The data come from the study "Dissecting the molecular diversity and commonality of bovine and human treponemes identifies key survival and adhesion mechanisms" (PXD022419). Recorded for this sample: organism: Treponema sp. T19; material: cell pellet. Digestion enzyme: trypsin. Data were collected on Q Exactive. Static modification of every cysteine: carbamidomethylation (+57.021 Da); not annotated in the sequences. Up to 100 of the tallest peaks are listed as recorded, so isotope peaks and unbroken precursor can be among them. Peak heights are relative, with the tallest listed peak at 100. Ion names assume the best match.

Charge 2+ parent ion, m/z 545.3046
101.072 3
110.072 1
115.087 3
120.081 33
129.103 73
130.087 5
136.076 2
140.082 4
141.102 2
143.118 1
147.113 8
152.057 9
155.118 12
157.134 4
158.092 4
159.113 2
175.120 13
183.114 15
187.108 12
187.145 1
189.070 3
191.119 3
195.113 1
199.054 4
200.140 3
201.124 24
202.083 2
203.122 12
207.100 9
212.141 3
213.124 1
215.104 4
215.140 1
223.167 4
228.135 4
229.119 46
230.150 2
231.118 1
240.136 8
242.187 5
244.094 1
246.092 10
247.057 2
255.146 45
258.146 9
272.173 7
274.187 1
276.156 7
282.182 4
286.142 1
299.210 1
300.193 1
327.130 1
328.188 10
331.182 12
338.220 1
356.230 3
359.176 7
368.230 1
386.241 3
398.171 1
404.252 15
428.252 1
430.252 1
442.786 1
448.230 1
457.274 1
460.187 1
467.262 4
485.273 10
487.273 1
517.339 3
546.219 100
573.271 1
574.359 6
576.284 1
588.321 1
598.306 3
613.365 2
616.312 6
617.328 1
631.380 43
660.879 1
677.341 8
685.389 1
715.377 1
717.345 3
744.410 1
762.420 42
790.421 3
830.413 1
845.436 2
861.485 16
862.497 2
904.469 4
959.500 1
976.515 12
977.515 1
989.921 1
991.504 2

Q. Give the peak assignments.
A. y1+ +K = 147.11 | y2+ +E = 276.16 | y3+ +K = 404.25 | y4+ +L = 517.34 | y5+ +G = 574.36 | y6+ +G = 631.38 | y7+ +M = 762.42 | y8+ +V = 861.49 | y9+ +D = 976.52 | b2+ +LD = 229.12 | b3+ +V = 328.19 | b6+ +MGG = 573.27 | y1-H2O+ = 129.10 | y1-NH3+ = 130.09 | y2-H2O+ = 258.15 | y3-H2O+ = 386.24 | y6-H2O+ = 613.37 | y7-H2O+ = 744.41 | a2+ = 201.12 | a3+ = 300.19 | int GGL = 228.14 | int MGG = 246.09 | int GLK = 299.21 | int GGLK = 356.23 | int MGGL = 359.18 | int GLKE = 428.25 | y9+ isotope = 977.52

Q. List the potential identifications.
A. LDVMGGLKEK (prob. 99%)
Probably mixed in: VSNLTQSWR, 2+, precursor 545.79. Ions: y1+ = 175.12 | b2+ = 187.11 | y3+ = 448.23 | y5+ = 677.34 | y6+ = 790.42 | y7+ = 904.47 | y8+ = 991.50